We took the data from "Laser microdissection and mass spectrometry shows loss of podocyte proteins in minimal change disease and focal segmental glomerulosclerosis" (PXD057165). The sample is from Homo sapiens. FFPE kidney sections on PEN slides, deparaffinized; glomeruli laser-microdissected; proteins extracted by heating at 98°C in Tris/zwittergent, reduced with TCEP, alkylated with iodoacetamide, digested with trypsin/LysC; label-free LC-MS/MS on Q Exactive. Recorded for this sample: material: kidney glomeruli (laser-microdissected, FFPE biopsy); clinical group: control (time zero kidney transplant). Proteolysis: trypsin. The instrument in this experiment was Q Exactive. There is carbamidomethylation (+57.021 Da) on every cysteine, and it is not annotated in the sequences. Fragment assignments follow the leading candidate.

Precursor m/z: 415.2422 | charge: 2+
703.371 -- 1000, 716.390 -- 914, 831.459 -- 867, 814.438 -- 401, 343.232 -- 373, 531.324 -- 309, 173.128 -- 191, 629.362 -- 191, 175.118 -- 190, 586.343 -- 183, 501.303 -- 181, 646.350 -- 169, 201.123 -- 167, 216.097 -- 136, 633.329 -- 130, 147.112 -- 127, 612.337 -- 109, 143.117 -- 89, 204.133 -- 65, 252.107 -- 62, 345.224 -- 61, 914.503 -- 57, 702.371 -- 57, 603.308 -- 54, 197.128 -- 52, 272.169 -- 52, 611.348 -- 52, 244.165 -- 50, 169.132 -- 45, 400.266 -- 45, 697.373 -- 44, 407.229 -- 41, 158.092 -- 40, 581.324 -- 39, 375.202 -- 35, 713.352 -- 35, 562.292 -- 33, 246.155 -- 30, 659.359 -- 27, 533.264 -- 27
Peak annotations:
147.11: y1
343.23: y3
501.30: y5
629.36: y6
716.39: y7
201.12: b2
611.35: y6-18
612.34: y6-17
173.13: a2
Call: ISQSAPVK (very high)
Chemical formula: C36H64N10O12
Calculated monoisotopic mass: 828.4705 Da
Share of listed intensity explained: 34%
Species: Homo sapiens
Neutral mass: 828.470 Da
Order not fixed by the main ion series: S4-A5, P6-V7